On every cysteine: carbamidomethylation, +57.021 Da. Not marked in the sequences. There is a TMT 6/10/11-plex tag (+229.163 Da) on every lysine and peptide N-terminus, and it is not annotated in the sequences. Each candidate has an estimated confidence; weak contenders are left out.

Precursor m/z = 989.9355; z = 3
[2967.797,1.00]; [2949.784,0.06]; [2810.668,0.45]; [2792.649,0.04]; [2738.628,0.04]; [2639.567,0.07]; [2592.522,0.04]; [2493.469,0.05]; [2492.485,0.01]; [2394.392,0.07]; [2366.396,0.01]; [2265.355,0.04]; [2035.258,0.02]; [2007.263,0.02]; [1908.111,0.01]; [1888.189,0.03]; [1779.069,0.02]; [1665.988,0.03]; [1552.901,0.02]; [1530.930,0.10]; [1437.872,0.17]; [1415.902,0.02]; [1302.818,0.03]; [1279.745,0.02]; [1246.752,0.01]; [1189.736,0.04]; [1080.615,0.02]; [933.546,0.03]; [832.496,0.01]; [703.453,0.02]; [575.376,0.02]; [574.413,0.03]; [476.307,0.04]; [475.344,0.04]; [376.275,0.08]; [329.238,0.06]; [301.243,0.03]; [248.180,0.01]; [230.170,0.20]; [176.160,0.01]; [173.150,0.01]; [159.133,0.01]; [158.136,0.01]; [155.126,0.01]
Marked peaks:
ion	m/z
y1 +K	376.275
y2 +V	475.344
y3 +V	574.413
y4 +E	703.453
y5 +E	832.496
y6 +T	933.546
y7 +F	1080.615
y8 +K	1437.872
y9 +D	1552.901
y10 +L	1665.988
y11 +I	1779.069
y12 +E	1908.111
y15 +VQK	2492.485
y15^2+	1246.752
y16 +F	2639.567
b1 +V	329.238
b2 +F	476.307
b3 +V	575.376
b6 +QKE	1189.736
b7 +I	1302.818
b8 +L	1415.902
b9 +D	1530.930
b10 +K	1888.189
b11 +F	2035.258
b13 +TE	2265.355
b14 +E	2394.392
b15 +V	2493.469
b16 +V	2592.522
a1	301.243
a11	2007.263
a14	2366.396
prec	2967.797
cleaved tag	230.170
Leading candidate: VFVQKEILDKFTEEVVK
Estimated confidence: 0.99
Molecular formula: C128[13C]16H235N25[15N]4O36 | Error: -0.7 ppm | Intensity explained: 78% | Bonds covered: 15 of 16 | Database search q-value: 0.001 | Species: Homo sapiens | Observed mass: 2966.785 Da | Order not shown by the fragments: Q4-K5

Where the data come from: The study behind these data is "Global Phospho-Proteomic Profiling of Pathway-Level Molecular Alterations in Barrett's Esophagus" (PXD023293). The biological source of the sample is Homo sapiens. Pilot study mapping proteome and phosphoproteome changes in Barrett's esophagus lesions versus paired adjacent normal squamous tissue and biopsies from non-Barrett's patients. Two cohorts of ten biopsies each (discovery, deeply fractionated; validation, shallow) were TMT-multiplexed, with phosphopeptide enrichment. Sample details: material: esophageal biopsy; multiplexed: Barrett's esophagus, paired adjacent normal and non-Barrett's control biopsies. The protein sample was treated with trypsin for digestion. MS used: Q Exactive HF-X. The peak lists were processed by MaxQuant, which moves fragments of known charge to their 1+ m/z.